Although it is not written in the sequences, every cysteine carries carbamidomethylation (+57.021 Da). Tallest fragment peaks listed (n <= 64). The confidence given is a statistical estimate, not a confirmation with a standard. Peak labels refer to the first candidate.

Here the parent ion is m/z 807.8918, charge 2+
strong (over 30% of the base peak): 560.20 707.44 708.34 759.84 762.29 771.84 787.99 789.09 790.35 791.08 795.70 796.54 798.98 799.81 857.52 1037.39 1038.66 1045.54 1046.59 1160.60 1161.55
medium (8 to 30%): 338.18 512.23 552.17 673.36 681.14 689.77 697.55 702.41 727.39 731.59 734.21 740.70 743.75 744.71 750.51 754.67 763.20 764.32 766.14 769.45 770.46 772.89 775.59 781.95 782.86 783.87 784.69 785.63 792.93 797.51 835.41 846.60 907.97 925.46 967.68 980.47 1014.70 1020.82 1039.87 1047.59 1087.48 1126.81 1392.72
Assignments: y5 at 560.20, y6 at 707.44, y7 at 835.41, y9 at 1045.54, y10 at 1160.60, b3-18 at 338.18, b5-18 at 552.17, precursor-18^2 at 798.98, y10 13C at 1161.55
Candidates, best first:
- EPEVDPLQFGDVNR (confidence 0.90)
PTMs: none
Monoisotopic mass: 1613.7686 Da
Error: +0.3 ppm
Backbone bonds with an ion: 5 of 13
Protein's organism: Ceratopteris richardii
Neutral mass: 1613.769 Da
Order not fixed by the main ion series: E1-V4, P6-L7, G10-R14

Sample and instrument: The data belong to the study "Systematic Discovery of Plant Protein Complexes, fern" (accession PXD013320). Sample: Ceratopteris richardii. Recorded for this sample: run type: fraction series; material: frond extract; extract: native extract, size exclusion chromatography. Peptides were produced with trypsin as the protease. Measured on Orbitrap Fusion. Fragment tolerance: 0.5 m/z.